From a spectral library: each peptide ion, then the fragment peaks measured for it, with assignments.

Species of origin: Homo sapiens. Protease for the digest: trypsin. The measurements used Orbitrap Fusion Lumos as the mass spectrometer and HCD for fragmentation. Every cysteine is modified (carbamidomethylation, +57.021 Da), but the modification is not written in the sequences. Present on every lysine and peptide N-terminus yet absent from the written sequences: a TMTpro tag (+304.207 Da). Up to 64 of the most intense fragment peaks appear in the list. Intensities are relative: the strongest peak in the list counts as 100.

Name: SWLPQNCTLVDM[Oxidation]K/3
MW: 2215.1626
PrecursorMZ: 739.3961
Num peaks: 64
115.087 5
178.403 16
178.410 81
226.118 23
230.170 5
267.109 3
275.081 4
305.214 8 cleaved tag
312.166 3
328.688 11
340.162 20 internal PQN
358.118 4
378.223 12
386.735 3
388.288 5
392.246 12 b1
409.183 8
428.255 5
441.751 6
442.252 56
451.321 22 y1
475.194 5
492.220 8
493.775 6
507.271 4
507.772 35
516.286 3
519.311 4
534.357 14 y2-CH4SO
550.320 5
560.316 5 b2-H2O
562.354 4
564.314 13
566.348 6
578.326 29 b2
583.230 3
595.802 4
596.803 4
598.356 9 y2
613.848 5
637.384 7
649.384 27 y3-CH4SO
656.369 7
663.416 14 a3
673.401 3 b3-H2O
690.409 4
691.410 100 b3
713.383 19 y3
748.453 13 y4-CH4SO
755.437 6
766.427 5
812.451 11 y4
862.538 5
881.453 12
883.495 4
916.520 9 b5
917.524 12
925.537 3 y5
926.538 5
994.537 9
1027.582 3
1030.563 4 b6
1093.604 7
1821.955 4
Certainty: confident